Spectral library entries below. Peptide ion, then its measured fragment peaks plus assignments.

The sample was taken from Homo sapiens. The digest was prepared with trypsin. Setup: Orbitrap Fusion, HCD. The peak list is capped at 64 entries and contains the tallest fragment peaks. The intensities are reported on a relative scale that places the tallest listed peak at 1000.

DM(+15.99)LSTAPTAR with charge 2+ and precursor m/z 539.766
(110.071,115)
(154.050,27)
(171.076,176)
(173.457,92)
(175.119,108) "y1"
(176.038,30)
(181.061,34)
(182.045,587)
(199.071,137) "b2-64"
(201.124,22) "int. LS"
(221.059,46)
(230.170,45)
(233.132,23) "int. M(+15.99)L-28"
(245.059,22) "b2-18"
(246.043,207)
(248.181,110)
(261.127,20) "int. M(+15.99)L"
(263.069,785) "b2"
(265.064,30)
(266.150,23)
(284.160,54)
(299.062,19)
(301.058,59)
(303.057,21)
(312.154,50) "b3-64"
(330.148,25)
(348.159,21) "a3"
(358.143,32) "b3-18"
(376.153,94) "b3"
(417.221,36)
(419.035,30)
(426.245,18) "y4-18"
(427.229,96) "y4-17"
(444.256,290) "y4"
(463.186,18) "b4"
(498.267,26) "y5-17"
(498.760,23)
(498.814,49)
(507.765,30) "precursor-64^2"
(508.267,42)
(515.293,204) "y5"
(522.282,20)
(528.252,23)
(530.293,19)
(545.280,53)
(572.317,24)
(598.333,20) "y6-18"
(611.862,36)
(616.341,443) "y6"
(667.352,79)
(668.348,41)
(668.884,69)
(682.340,48)
(685.363,54) "y7-18"
(690.407,18)
(703.374,1000) "y7"
(704.908,21)
(739.925,24)
(772.432,22)
(780.434,20)
(798.448,58) "y8-18"
(799.440,21)
(816.458,771) "y8"
(996.625,23)
Confidence: 99%

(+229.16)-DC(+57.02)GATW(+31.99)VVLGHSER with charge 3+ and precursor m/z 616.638
(110.071,80) "Imm-H"
(119.082,27)
(146.060,51)
(171.149,22)
(173.457,34)
(174.055,536)
(175.119,128) "y1"
(185.165,21)
(191.082,42)
(195.088,44) "int. GH"
(202.050,143)
(230.170,40) "cleaved tag"
(248.181,31)
(264.630,96) "y4^2"
(290.149,28)
(293.141,90) "y5^2"
(302.114,31) "int. TW(+31.99)-18"
(304.161,28) "y2"
(308.172,32) "int. LGH"
(320.124,65) "int. TW(+31.99)"
(345.197,36) "b1"
(349.683,107) "y6^2"
(358.665,93)
(367.179,38)
(367.671,58)
(391.194,129) "y3"
(399.217,47) "y7^2"
(419.193,21) "int. TW(+31.99)V"
(467.700,143)
(476.705,55)
(505.228,45) "b2"
(526.241,31)
(528.253,160) "y4"
(562.250,160) "b3"
(567.263,22) "y5-18"
(568.248,48) "y5-17"
(585.275,971) "y5"
(592.261,31)
(605.293,93) "a4"
(633.287,457) "b4"
(681.333,43) "y6-17"
(698.359,1000) "y6"
(706.339,29) "a5"
(707.337,45)
(716.325,125) "b5-18"
(733.352,268)
(734.339,224) "b5"
(751.362,486)
(772.414,32)
(780.401,25) "y7-17"
(797.428,636) "y7"
(896.497,176) "y8"
(908.376,25)
(924.410,96) "a6"
(934.394,66) "b6-18"
(951.404,27)
(952.405,693) "b6"
(974.474,23)
(1023.479,82) "a7"
(1051.474,320) "b7"
(1097.540,25) "y9-17"
(1114.567,43) "y9"
(1150.541,148) "b8"
(1215.616,28) "y10"
Confidence: 90%

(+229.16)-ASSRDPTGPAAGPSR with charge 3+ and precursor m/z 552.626
(102.055,46)
(112.087,44) "Imm-R-17"
(158.092,40) "y1-17"
(173.455,156)
(173.465,40)
(175.119,232) "y1"
(230.170,134) "cleaved tag"
(239.095,57)
(248.181,74)
(316.189,82) "b4^2"
(328.180,103) "y7^2"
(337.711,242)
(342.176,76) "y3-17"
(352.200,44)
(371.208,48)
(373.703,1000) "b5^2"
(376.276,150)
(399.198,52) "y4-17"
(416.226,118) "y4"
(419.768,47)
(487.263,147) "y5"
(493.286,44)
(501.265,76) "b8^2"
(505.318,125)
(528.308,113)
(528.559,82)
(531.282,41)
(537.951,155)
(541.282,47)
(542.623,82)
(546.625,219) "precursor-18^3"
(558.300,84) "y6"
(571.313,70)
(585.309,137) "b10^2"
(592.281,41)
(606.832,87)
(614.345,50) "b4-17"
(616.349,49)
(620.829,321) "b11^2"
(630.348,41)
(634.362,111)
(635.341,53)
(649.337,400) "b12^2"
(655.352,225) "y7"
(662.349,54)
(678.338,102) "y14^2"
(712.374,279) "y8"
(713.857,74)
(727.386,114)
(729.373,278) "b5-17"
(735.875,48)
(741.381,192) "b14^2"
(745.393,43)
(749.375,85)
(749.874,304)
(750.377,352)
(750.880,423)
(751.379,540)
(813.423,74) "y9"
(910.474,816) "y10"
(927.475,46) "b7-17"
(947.493,40)
(948.497,41)
(984.496,77) "b8-17"
Confidence: 99%

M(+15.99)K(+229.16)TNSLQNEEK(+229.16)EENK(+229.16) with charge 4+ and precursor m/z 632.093
(101.071,55) "Imm-Q"
(133.043,260)
(149.544,47)
(149.552,59)
(178.065,82)
(230.170,160) "cleaved tag"
(237.168,121)
(243.109,32)
(248.180,33)
(256.637,40)
(265.150,111)
(273.663,123)
(289.097,52)
(299.661,112)
(334.172,55)
(345.165,89)
(353.679,43)
(368.690,35)
(376.276,184) "y1"
(379.676,42)
(395.210,46) "b5-18^2"
(401.234,60)
(404.216,61) "b5^2"
(418.262,63)
(438.249,34)
(441.302,38) "b2-64"
(472.326,34)
(473.329,1000)
(490.319,69) "y2"
(505.301,104) "b2"
(529.293,180)
(553.335,64) "y5^2"
(560.271,33)
(583.380,34)
(584.362,87)
(598.314,95)
(601.390,67)
(617.856,118) "y6^2"
(661.329,42)
(682.378,129) "y7^2"
(689.324,190)
(730.887,45) "y8-17^2"
(736.375,72)
(738.899,35)
(739.400,342) "y8^2"
(748.406,50) "y4"
(758.346,65)
(761.419,84)
(794.421,82) "y9-18^2"
(794.917,238) "y9-17^2"
(803.429,250) "y9^2"
(807.415,95)
(818.400,44)
(820.404,36)
(820.900,48)
(821.356,129)
(828.913,73)
(831.393,34)
(839.903,68)
(849.356,358)
(859.973,68) "y10^2"
(903.487,73) "y11^2"
(921.441,33)
(1060.488,60)
Confidence: 99%